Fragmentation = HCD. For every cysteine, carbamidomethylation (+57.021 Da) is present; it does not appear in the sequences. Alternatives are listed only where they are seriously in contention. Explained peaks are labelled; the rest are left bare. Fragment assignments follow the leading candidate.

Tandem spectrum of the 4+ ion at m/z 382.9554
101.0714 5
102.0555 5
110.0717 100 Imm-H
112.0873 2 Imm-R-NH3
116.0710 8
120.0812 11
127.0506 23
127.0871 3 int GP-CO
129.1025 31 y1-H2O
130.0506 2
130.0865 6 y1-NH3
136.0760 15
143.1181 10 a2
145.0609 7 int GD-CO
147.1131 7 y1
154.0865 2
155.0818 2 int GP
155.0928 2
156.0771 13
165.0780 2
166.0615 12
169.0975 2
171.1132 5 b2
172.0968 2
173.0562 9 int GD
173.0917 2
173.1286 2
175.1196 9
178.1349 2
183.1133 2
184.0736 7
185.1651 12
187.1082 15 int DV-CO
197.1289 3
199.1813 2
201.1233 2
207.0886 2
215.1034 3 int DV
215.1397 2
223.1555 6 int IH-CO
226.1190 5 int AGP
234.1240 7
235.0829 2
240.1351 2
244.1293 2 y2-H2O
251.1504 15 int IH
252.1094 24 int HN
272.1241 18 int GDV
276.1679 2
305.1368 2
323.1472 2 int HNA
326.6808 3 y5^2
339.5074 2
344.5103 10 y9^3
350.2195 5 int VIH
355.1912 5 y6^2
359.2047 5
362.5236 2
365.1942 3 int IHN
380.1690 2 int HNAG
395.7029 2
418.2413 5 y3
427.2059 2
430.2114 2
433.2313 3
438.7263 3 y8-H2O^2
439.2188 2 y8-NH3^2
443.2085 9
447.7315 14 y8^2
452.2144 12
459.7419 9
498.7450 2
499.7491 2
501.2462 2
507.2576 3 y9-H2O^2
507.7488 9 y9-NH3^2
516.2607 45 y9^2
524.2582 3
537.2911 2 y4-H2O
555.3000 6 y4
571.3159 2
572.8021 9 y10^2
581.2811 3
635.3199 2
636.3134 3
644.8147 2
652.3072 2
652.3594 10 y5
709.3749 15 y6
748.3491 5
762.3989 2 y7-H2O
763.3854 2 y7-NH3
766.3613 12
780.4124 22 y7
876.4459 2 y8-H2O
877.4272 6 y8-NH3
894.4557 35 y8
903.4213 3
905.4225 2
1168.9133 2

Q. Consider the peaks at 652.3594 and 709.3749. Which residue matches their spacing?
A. The gap is 57.0155, which matches glycine (G), residue mass 57.0215.

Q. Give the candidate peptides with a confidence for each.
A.
1. IGDVIHNAGPHRDK | 0.99

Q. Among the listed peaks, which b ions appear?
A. b2.

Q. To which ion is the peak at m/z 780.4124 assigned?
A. The peak at m/z 780.4124 is y7: the last 7 residues (AGPHRDK), charge 1+.

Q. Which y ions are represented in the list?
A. y1, y3, y4, y5, y6, y7, y8, y9 and y10.